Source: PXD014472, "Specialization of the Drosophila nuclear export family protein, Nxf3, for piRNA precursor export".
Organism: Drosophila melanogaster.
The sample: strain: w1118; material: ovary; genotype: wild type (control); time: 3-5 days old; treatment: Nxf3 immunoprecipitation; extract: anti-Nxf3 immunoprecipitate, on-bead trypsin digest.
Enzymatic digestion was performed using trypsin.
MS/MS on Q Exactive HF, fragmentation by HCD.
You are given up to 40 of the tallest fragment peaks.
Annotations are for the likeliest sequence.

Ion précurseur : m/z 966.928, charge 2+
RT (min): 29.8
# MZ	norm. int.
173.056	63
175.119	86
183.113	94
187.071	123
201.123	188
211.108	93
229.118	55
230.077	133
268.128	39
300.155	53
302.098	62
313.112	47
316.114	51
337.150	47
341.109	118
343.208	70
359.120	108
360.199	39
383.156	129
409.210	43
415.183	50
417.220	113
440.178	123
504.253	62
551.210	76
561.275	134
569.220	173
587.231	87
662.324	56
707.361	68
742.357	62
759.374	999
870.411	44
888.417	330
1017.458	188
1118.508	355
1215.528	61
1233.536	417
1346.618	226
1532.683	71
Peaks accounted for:
175.119 → y_1 +R
360.199 → y_3 +GQ
417.220 → y_4 +G
504.253 → y_5 +S
561.275 → y_6 +G
662.324 → y_7 +T
759.374 → y_8 +P
888.417 → y_9 +E
1017.458 → y_10 +E
1118.508 → y_11 +T
1233.536 → y_12 +D
1346.618 → y_13 +L
1532.683 → y_15 +GE
229.118 → b_2 +EV
587.231 → b_6
870.411 → y_9-H2O
1215.528 → y_12-H2O
211.108 → b_2-H2O
268.128 → b_3-H2O
383.156 → b_4-H2O
440.178 → b_5-H2O
569.220 → b_6-H2O
201.123 → a_2
173.056 → GD internal
187.071 → GE internal
230.077 → GDG internal
300.155 → GEL internal
302.098 → DGE internal
359.120 → GDGE internal
415.183 → DGEL internal
ID: EVGDGELDTEEPTGSGGQR
Est. probability: 0.99
Elemental formula: C76H121N23O36
Backbone bonds with an ion: 14 of 18
Neutral mass: 1931.841 Da
Order taken from the database: E1-V2, G3-D4, G5-E6, G17-Q18